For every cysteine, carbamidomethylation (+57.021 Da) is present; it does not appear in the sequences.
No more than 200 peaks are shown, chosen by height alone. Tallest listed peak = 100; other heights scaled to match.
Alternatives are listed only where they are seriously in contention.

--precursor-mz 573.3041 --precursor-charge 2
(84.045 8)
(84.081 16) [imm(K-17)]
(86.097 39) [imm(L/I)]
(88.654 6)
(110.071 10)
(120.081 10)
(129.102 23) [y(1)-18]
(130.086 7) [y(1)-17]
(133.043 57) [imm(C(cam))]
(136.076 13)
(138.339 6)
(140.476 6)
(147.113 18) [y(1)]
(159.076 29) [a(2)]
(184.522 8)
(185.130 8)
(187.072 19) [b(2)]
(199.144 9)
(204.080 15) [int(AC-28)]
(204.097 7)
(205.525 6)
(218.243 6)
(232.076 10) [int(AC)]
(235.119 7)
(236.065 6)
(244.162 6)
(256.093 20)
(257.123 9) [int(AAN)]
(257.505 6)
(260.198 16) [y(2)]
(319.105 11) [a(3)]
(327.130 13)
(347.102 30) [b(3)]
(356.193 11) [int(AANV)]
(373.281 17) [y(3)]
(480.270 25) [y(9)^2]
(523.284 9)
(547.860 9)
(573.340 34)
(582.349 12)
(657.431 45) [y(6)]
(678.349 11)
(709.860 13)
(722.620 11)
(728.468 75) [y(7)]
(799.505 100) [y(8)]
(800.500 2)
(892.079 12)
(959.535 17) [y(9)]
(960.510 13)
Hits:
1. DACAAANVLLK - 99%
Modified residues: only the fixed ones | Chemical formula: C48H84N14O16S | Theoretical neutral mass: 1144.5910 Da | Precursor error: +2.3 ppm | Bonds covered: 7 of 10 | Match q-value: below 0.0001 | Neutral mass: 1144.594 Da | Order taken from the database: D1-A2, A6-V8

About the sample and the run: Material from Salmonella enterica subsp. enterica serovar Typhimurium str. 14028S was analysed. Experimental condition: strain: 14028s (NCTC 12023); genotype: wild type; material: whole cell lysate; treatment: growth temperature 20 °C; medium: LB medium. Digestion: trypsin. These spectra were measured on Q Exactive.